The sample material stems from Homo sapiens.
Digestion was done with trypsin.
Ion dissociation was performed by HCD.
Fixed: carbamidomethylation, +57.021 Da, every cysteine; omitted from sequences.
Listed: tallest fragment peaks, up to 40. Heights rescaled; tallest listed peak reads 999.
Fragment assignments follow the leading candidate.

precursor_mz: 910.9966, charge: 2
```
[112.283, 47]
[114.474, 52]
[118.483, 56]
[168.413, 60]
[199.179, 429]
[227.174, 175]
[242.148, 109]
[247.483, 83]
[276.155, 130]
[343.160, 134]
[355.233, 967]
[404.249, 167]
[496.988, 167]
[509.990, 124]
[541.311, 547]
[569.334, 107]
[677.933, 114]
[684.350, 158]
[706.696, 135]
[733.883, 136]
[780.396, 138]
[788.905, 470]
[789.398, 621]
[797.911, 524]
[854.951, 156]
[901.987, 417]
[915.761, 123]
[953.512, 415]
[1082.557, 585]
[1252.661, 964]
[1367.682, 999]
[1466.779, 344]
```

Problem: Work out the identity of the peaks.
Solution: y2 at 276.16, y3 at 404.25, y4 at 541.31, y8 at 953.51, y9 at 1082.56, y11 at 1252.66, y12 at 1367.68, y12++ at 684.35, y13++ at 733.88, y14++ at 797.91, b2 at 227.17, b3 at 355.23, b5 at 569.33, y14-H2O++ at 788.91, y14-NH3++ at 789.40, a2 at 199.18, parent-H2O++ at 901.99, internal LQ at 242.15, internal QVD at 343.16

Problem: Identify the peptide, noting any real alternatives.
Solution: LLQVDGLENNALHKEK (confidence 99%)